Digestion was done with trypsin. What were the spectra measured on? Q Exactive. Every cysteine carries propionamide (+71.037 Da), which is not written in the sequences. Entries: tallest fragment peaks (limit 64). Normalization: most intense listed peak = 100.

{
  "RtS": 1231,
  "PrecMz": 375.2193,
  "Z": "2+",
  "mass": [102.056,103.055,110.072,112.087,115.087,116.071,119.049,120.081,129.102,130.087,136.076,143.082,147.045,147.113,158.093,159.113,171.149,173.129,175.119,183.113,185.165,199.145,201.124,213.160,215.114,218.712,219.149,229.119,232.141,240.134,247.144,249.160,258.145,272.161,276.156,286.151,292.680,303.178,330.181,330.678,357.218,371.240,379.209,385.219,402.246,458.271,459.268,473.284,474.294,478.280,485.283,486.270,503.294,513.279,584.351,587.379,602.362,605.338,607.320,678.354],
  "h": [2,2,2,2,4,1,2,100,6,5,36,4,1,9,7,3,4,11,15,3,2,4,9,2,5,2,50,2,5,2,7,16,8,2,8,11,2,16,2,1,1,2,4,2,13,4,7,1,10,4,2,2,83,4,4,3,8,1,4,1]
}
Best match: FVTVAGR
Confidence: 99%
Next best: none
Modified residues: none
Theoretical neutral mass: 748.4232 Da
Bond coverage: 6 of 6
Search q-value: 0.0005
Precursor neutral mass: 748.424 Da
Stretches of unproven order: none
Peak assignments:
imm(R-NH3): 112.09
imm(F): 120.08
y1-NH3+: 158.09
int(VT-CO): 173.13
y1+: 175.12
int(VT-H2O): 183.11
int(VT): 201.12
y2-NH3+: 215.11
a2+: 219.15
y2+: 232.14
b2+: 247.14
int(TVA): 272.16
y3-NH3+: 286.15
y6-H2O++: 292.68
y3+: 303.18
b3-H2O+: 330.18
y4-NH3+: 385.22
y4+: 402.25
y5-H2O+: 485.28
y5-NH3+: 486.27
y5+: 503.29
y6-H2O+: 584.35
y6+: 602.36